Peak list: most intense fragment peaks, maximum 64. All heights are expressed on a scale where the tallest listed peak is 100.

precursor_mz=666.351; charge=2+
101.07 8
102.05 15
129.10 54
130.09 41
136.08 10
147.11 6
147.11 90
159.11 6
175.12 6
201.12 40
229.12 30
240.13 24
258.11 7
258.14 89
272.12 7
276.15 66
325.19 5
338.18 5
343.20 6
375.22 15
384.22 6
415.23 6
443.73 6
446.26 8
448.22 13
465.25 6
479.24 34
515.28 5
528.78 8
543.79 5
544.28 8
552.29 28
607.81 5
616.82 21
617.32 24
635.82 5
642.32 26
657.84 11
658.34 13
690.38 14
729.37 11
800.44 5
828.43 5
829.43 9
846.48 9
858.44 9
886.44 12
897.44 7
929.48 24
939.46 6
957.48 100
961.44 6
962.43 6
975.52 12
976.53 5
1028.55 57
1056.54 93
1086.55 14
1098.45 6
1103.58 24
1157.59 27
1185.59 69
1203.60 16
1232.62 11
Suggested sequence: VEQERPFAVEK (0.99)
Bonds covered: 9 of 10
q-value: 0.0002
Precursor neutral mass: 1330.687 Da
Peptide ends: one end was not made by the enzyme
Order taken from the database: P6-F7
Interpreted peaks: 957.48 b8, 1056.54 b9, 147.11 y1, 258.14 y2-H2O, 1185.59 b10, 276.15 y2, 1028.55 a9, 129.10 y1-H2O, 130.09 y1-NH3, 201.12 a2, 479.24 b8(2+), 229.12 b2, 552.29 y9(2+), 1157.59 a10, 642.32 b5, 617.32 y10(2+) 13C, 929.48 a8, 1103.58 y9, 616.82 y10(2+), 375.22 y3, 102.05 imm(E), 1086.55 y9-NH3, 690.38 y6, 658.34 precursor-NH3(2+) 13C, 975.52 y8, 886.44 b7, 657.84 precursor-NH3(2+), 1232.62 y10, 846.48 y7, 858.44 a7, 446.26 y4, 101.07 imm(Q), 528.78 b9(2+), 258.11 int(EQ), 443.73 b7(2+), 939.46 b8-H2O, 415.23 y7-NH3(2+), 607.81 y10-H2O(2+), 543.79 y9-NH3(2+)

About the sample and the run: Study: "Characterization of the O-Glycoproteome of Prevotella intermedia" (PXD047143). Organism of origin: Prevotella intermedia ATCC 25611 = DSM 20706. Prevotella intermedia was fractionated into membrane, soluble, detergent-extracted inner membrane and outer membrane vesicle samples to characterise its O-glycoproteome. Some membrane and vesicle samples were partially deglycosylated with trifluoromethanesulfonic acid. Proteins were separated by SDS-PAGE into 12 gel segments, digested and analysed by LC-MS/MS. The sample: strain: ATCC 25611. Proteins were subjected to digestion with trypsin. MS used: Orbitrap Fusion Lumos.